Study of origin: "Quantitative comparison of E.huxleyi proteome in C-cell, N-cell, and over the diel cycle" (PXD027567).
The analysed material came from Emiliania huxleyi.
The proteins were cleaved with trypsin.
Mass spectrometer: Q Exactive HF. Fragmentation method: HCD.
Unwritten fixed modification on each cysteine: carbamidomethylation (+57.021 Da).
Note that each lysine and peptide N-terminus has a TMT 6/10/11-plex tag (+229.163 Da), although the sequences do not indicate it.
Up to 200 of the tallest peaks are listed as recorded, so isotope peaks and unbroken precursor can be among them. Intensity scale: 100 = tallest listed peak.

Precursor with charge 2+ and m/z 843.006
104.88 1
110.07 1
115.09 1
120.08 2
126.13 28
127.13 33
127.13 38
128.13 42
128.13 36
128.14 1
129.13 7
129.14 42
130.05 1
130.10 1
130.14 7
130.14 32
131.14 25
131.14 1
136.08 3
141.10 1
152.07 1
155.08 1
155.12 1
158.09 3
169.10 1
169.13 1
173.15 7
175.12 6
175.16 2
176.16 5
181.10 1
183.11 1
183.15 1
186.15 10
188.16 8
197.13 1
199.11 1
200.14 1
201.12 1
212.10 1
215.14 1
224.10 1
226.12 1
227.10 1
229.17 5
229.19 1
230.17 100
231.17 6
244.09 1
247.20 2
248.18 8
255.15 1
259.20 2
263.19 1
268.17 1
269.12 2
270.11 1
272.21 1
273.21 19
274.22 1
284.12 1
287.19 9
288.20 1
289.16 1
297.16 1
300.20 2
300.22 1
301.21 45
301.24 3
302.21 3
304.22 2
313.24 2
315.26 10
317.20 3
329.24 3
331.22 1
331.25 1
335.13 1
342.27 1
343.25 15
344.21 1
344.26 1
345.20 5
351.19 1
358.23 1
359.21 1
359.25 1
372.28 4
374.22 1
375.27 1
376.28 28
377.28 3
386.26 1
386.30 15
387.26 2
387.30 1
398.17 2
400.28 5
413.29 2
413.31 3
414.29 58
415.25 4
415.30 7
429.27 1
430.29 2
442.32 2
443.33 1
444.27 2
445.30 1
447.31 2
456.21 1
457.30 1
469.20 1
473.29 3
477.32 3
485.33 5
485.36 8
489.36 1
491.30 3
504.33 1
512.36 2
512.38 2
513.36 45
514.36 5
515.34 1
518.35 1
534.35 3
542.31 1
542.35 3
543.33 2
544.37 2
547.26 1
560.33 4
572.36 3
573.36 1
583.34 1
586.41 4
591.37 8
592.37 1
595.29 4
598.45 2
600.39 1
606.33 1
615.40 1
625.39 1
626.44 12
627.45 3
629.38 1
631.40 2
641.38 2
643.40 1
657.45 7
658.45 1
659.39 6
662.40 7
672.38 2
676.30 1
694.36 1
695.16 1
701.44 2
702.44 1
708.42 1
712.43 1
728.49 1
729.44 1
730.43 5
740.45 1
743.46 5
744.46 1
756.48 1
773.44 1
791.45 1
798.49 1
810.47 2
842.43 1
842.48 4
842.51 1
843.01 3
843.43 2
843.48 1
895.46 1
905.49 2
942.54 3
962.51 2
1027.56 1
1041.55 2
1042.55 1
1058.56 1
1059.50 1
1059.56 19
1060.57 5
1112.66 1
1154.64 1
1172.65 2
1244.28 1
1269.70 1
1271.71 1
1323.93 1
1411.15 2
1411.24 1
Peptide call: AIVLPGNEAGGTK
Confidence in the match: 99%
Chemical formula: C69[13C]8H131N17[15N]2O22; Calculated monoisotopic mass: 1683.9925 Da; Intensity explained: 72%; Backbone bonds with an ion: 12 of 12; Protein: Suppressor of forked domain-containing protein (EHUX00137_LOCUS27434, A0A7S3SWE3); Taxon: Emiliania huxleyi; Neutral mass: 1683.997 Da
What each peak is:
reporter	126.13
reporter	127.13
reporter	127.13
reporter	128.13
reporter	128.13
reporter	128.14
reporter	129.13
reporter	129.14
reporter	130.14
reporter	130.14
reporter	131.14
reporter	131.14
PG internal	155.08
intact tag	230.17
intact tag isotope	231.17
NE internal	244.09
LPG internal	268.17
PGN internal	269.12
a1	273.21
a1 isotope	274.22
b1	301.21
b1 isotope	302.21
y1-NH3	359.25
y1	376.28
y1 isotope	377.28
a2	386.30
a2 isotope	387.30
PGNE internal	398.17
b2	414.29
b2 isotope	415.30
PGNEA internal	469.20
y2	477.32
a3	485.36
b3	513.36
b3 isotope	514.36
y3	534.35
y4-H2O	573.36
y4	591.37
y4 isotope	592.37
a4	598.45
b4	626.44
b4 isotope	627.45
y5	662.40
y6-H2O	773.44
y6	791.45
prec++	843.01
y7	905.49
y8	962.51
y9-H2O	1041.55
y9-H2O isotope	1042.55
y9	1059.56
y9 isotope	1060.57
y10-H2O	1154.64
y10	1172.65
y11	1271.71
Probable co-eluting peptide: LAASPATADAPIK (2+), giving b3 485.33, y2 489.36, b4 572.36, y3 586.41, y4 657.45, b6 740.45, b9 1027.56, y9 1112.66